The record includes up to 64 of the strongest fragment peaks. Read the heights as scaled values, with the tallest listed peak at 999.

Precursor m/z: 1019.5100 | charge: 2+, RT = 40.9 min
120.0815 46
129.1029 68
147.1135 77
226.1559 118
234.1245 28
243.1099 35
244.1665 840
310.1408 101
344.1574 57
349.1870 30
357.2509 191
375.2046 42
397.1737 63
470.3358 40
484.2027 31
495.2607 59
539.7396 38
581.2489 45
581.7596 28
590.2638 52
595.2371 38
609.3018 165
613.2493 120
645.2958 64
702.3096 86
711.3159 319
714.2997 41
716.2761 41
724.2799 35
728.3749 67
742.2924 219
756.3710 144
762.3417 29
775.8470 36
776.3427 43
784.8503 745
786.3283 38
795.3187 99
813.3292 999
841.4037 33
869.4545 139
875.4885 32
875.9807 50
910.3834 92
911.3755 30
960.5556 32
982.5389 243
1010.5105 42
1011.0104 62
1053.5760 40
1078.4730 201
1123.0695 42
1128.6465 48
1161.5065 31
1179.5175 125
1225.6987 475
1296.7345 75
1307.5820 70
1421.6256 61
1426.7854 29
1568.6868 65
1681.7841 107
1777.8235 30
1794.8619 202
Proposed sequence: PPDSSEEAPPATQNFIIPK
Estimated probability: 0.99
Alternatives: n/a
Chemical formula: C91H140N22O31; Share of listed intensity explained: 68%; Bond coverage: 15 of 18; Protein: Serine/threonine-protein phosphatase 2A activator (PTPA, Q15257); Protein positions: 9-27; Species: Homo sapiens
Matched peaks:
147.1135  y1
244.1665  y2
357.2509  y3
470.3358  y4
960.5556  y8
1128.6465  y10
1225.6987  y11
1296.7345  y12
310.1408  b3
397.1737  b4
484.2027  b5
613.2493  b6
742.2924  b7
813.3292  b8
910.3834  b9
1078.4730  b11
1179.5175  b12
1307.5820  b13
1421.6256  b14
1568.6868  b15
1681.7841  b16
1794.8619  b17
129.1029  y1-H2O
226.1559  y2-H2O
595.2371  b6-H2O
724.2799  b7-H2O
795.3187  b8-H2O
1161.5065  b12-H2O
1777.8235  b17-NH3
714.2997  a7
1010.5105  precursor-H2O 2+
1011.0104  precursor-NH3 2+
243.1099  int. QN
344.1574  int. TQN
375.2046  int. NFI
495.2607  int. PPATQ
609.3018  int. PPATQN
120.0815  immonium F

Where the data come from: The analysed material came from Homo sapiens. Fragmentation mode: HCD.